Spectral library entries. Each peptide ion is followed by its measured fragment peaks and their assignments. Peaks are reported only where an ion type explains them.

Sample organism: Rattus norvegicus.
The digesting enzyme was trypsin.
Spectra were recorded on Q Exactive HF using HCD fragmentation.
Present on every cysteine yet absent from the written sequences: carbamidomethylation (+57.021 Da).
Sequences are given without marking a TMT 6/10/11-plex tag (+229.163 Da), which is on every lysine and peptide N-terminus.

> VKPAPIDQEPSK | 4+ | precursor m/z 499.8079
(101.072, 39) immonium Q
(102.055, 44) immonium E
(230.170, 999) cleaved tag
(280.684, 115) y3++
(329.240, 29) b1
(343.754, 42) b2++
(376.276, 319) y1
(427.797, 275) b4++
(463.308, 416) y2
(532.863, 123) b6++
(560.361, 290) y3
(590.380, 226) b7++
Conf.: 99%

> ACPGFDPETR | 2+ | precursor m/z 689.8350
(102.055, 26) immonium E
(120.081, 52) immonium F
(158.092, 38) y1-NH3
(175.119, 210) y1
(230.171, 238) cleaved tag
(259.138, 29) y2-NH3
(273.212, 70) a1
(276.167, 274) y2
(301.208, 110) b1
(433.241, 52) a2
(461.239, 172) b2
(485.234, 45) y4-NH3
(502.262, 999) y4
(762.381, 30) b5
(877.409, 656) b6
(918.431, 73) y8
(1103.510, 60) b8
(1204.555, 45) b9
Conf.: 99%

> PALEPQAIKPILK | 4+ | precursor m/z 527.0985
(101.072, 41) immonium Q
(102.056, 146) immonium E
(183.150, 87) int(PI-CO)
(198.124, 55) int(PQ-CO)
(211.144, 44) int(PI)
(226.119, 331) int(PQ)
(230.171, 398) cleaved tag
(297.156, 112) int(PQA)
(350.252, 60) y4++
(370.262, 40) a2
(376.278, 254) y1
(398.261, 296) b2
(410.239, 38) int(PQAI)
(471.352, 58) y2-H2O
(483.353, 59) a3
(489.361, 290) y2
(511.345, 439) b3
(528.881, 205) y5++
(542.387, 221) int(AIK)
(585.426, 165) y6++
(612.392, 127) a4
(620.943, 328) y7++
(640.388, 999) b4
(670.445, 33) int(QAIK)
(684.972, 62) y8++
(699.498, 687) y4
(703.945, 57) b9++
(733.499, 126) y9++
(767.498, 46) int(PQAIK)
(847.488, 32) b6-H2O
(865.499, 41) b6
(936.530, 28) b7
Conf.: 99%